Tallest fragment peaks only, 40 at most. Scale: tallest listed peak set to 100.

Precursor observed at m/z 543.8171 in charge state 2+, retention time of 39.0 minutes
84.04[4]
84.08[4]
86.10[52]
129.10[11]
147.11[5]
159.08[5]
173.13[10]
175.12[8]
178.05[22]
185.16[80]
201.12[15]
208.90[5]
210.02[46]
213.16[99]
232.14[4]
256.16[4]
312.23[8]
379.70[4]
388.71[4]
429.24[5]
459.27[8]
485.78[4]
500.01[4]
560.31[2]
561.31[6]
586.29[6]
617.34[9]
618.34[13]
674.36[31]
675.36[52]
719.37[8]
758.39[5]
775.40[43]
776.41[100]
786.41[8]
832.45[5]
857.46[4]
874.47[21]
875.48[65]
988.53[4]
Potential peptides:
  VLVTGGTGGIGR 0.98
Mods: none | Molecular formula: C46H83N15O15 | Calculated mass: 1085.6193 Da | Precursor mass error: +0.3 ppm | Bonds covered: 8 of 11 | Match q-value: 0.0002 | From protein: Short-chain dehydrogenase/reductase SDR (RAM_27680, A0A9R0P0F1) | Neutral mass: 1085.620 Da | Residues whose order the peaks leave open: V1-L2, G8-I10
Peak annotations: 86.10 -> immonium L/I; 159.08 -> TG internal; 173.13 -> VT-28 internal; 175.12 -> y1; 185.16 -> a2; 201.12 -> VT internal; 213.16 -> b2; 232.14 -> y2; 312.23 -> b3; 459.27 -> y5; 560.31 -> y6; 617.34 -> y7; 674.36 -> y8; 775.40 -> y9; 874.47 -> y10
Likely interfering peptide: VGVIGTEGTVR (2+, m/z 544.31): 256.16 -> b3; 719.37 -> y7; 832.45 -> y8; 988.53 -> y10

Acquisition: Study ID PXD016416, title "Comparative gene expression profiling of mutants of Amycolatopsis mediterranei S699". The sample was obtained from Amycolatopsis mediterranei S699. Conditions of this sample: material: cells. The digestion used trypsin. Instrument: Q Exactive.